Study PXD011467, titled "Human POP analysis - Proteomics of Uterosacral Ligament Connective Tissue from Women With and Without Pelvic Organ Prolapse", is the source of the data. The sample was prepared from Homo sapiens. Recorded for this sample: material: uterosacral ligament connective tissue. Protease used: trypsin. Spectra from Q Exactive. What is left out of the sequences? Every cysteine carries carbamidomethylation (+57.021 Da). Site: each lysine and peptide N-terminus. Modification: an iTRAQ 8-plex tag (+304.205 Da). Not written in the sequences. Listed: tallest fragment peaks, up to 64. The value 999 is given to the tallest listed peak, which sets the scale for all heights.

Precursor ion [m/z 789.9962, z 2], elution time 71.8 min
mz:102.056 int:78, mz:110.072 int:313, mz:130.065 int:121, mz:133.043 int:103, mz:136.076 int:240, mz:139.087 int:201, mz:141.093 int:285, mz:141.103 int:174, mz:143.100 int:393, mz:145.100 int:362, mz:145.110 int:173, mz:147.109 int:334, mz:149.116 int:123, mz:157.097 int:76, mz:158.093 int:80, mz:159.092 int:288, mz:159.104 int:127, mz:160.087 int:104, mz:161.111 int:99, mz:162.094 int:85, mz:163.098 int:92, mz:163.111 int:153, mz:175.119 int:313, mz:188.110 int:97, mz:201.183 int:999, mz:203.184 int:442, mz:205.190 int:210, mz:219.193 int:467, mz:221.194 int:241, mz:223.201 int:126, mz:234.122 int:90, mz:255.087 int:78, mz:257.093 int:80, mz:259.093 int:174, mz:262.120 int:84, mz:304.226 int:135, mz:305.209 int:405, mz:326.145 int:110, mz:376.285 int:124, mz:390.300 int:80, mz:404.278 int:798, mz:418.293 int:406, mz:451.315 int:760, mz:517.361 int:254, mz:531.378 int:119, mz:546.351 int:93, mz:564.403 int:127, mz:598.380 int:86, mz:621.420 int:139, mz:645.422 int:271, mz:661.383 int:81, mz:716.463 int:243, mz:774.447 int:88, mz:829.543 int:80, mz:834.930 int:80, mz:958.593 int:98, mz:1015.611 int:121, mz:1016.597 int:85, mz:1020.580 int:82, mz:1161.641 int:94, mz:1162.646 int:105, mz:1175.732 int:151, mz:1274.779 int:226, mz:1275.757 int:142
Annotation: y1 at 451.315; y2 at 564.403; y3 at 621.420; y8 at 1175.732; b1 at 404.278; b2 at 517.361; b3 at 645.422; b4 at 716.463; b5 at 829.543; b6 at 958.593; b7 at 1015.611; a1 at 376.285; immonium E at 102.056
Candidate peptides: {"VLQALEGLK": 0.90}
Modified residues: only the fixed ones; Molecular formula: C58[13C]14H127N17[15N]2O19; Matched intensity: 25%; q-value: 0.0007; Organism: Homo sapiens; Precursor neutral mass: 1577.978 Da; Order not fixed by the main ion series: none